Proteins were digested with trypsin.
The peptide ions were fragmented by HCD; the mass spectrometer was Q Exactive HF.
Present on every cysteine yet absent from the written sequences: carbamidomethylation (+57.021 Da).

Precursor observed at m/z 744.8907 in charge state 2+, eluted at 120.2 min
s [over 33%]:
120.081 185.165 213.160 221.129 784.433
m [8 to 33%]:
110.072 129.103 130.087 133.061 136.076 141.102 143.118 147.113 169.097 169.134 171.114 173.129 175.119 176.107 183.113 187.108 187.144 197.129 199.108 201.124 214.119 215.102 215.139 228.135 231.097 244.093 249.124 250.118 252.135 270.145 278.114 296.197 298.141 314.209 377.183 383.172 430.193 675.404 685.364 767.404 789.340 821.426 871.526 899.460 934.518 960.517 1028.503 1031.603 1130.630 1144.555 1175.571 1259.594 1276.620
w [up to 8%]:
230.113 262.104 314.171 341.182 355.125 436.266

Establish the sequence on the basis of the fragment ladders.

The neutral mass of the precursor (m/z 744.8907, 2+) is 1487.767 Da.

Reading the y ions from the C-terminus, with water plus a proton (19.018) as the start:
y1 133.061: +114.043 = N
y2 262.104: +129.043 = E
y4 430.193: +168.089 = a gap consistent with A + P
y6 685.364: +255.171 = a gap consistent with R + V
y7 784.433: +99.069 = V
y8 899.460: +115.027 = D
y9 1028.503: +129.043 = E
y10 1175.571: +147.068 = F
y11 1276.620: +101.049 = T
From the last y ion to the intact peptide (MH+): 212.15 = a gap consistent with L/I + V

b-ion series, N-terminus onward, starting at 1.007 (a proton):
b2 213.160: +212.153 = a gap consistent with L/I + V
b3 314.209: +101.049 = T
b? 960.517: +646.308 = a gap of unknown composition

Given the precursor mass, the b ion at 960.517 and the y ion at 685.364 break bonds that are 156.10 apart: R
Given the precursor mass, the b ion at 960.517 and the y ion at 430.193 break bonds that are 99.07 apart: V

Sequence with mass gaps: [212.153 Da]TFEDVRV[168.089 Da]EN.

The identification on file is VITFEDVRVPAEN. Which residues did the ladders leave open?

212.153 Da is VI, whose residues add up to 212.152.
168.089 Da is PA, whose residues add up to 168.090.
The whole peptide comes to 1487.762 Da, against 1487.767 measured.

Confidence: 0.99
Matched peaks: y1 (133.061) | y2 (262.104) | y4 (430.193) | y6 (685.364) | y7 (784.433) | y8 (899.460) | y9 (1028.503) | y10 (1175.571) | y11 (1276.620) | b2 (213.160) | b3 (314.209) | b8 (960.517) | y2-H2O (244.093) | y7-NH3 (767.404) | y11-NH3 (1259.594) | b3-H2O (296.197) | a2 (185.165) | internal PA-CO (141.102) | internal PA (169.097) | internal VP-CO (169.134) | internal DV-CO (187.108) | internal IT-CO (187.144) | internal VP (197.129) | internal DV (215.102) | internal IT (215.139) | internal TF-CO (221.129) | internal TF (249.124) | internal PAE (298.141) | immonium F (120.081)